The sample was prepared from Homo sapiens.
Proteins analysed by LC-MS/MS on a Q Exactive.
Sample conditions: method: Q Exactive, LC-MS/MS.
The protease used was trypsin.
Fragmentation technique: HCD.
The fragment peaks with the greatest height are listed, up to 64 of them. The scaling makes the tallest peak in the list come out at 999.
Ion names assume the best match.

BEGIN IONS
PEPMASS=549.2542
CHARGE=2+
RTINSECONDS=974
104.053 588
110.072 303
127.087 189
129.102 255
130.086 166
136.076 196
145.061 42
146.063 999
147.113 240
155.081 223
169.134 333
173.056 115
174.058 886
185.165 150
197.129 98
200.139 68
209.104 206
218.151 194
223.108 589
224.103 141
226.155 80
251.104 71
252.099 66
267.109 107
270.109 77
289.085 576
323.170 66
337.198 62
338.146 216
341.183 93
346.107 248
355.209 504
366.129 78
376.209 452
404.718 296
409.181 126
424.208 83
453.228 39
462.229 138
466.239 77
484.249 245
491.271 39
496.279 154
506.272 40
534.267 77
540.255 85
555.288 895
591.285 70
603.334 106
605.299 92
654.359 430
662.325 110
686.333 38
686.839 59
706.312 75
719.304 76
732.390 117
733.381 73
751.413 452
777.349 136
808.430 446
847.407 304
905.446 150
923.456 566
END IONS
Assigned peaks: y(5) = 555.288, imm. M = 104.053, y(9) = 923.456, y(3) = 355.209, y(7) = 751.413, y(7)++ = 376.209, y(8) = 808.430, y(6) = 654.359, PV-CO internal = 169.134, imm. H = 110.072, y(8)++ = 404.718, y(1)-H2O = 129.102, y(4) = 484.249, y(1) = 147.113, GP internal = 155.081, AEH internal = 338.146, HA internal = 209.104, y(2) = 218.151, GP-CO internal = 127.087, y(1)-NH3 = 130.086, y(9)-H2O = 905.446, y(9)++ = 462.229, AEHA internal = 409.181, DG internal = 173.056, EH internal = 267.109, PV internal = 197.129, p-H2O++ = 540.255, y(4)-H2O = 466.239, PVAEH internal = 534.267, DGP internal = 270.109, y(2)-H2O = 200.139, y(3)-H2O = 337.198, DG-CO internal = 145.061, y(9)-H2O++ = 453.228
Interpretation: (+43.01)-MDGPVAEHAK (secure, 99%)
Modifications: carbamylation on the N-terminus
Monoisotopic mass: 1096.4971 Da
Bonds covered: 9 of 9
Source protein: Serine dehydratase-like (SDSL, Q96GA7)
Location: 1-10
Organism: Homo sapiens
Precursor neutral mass: 1096.494 Da
Residues whose order the peaks leave open: none